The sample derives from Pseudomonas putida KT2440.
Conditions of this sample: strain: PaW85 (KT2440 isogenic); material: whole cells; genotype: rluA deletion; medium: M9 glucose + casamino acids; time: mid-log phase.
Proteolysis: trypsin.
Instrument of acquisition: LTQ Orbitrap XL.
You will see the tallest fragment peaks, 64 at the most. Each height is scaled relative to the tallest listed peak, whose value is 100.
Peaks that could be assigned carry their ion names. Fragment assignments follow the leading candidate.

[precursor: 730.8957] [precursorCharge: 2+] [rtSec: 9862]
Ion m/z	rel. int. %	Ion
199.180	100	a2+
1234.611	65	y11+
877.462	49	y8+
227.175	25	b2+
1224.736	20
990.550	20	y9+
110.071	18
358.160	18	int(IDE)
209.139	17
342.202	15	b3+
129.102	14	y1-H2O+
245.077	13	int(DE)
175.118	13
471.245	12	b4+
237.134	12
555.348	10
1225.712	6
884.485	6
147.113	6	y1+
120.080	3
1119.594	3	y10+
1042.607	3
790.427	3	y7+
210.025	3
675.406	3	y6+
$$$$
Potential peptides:
* LIDELSDLNSTLK | very strong
Theoretical neutral mass: 1459.7770 Da
Mass error: -0.1 ppm
Cleavages seen: 7 of 12
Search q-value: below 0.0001
From protein: DUF4297 domain-containing protein (PP_4447, Q88EL5)
Position in protein: 359-371
Organism: Pseudomonas putida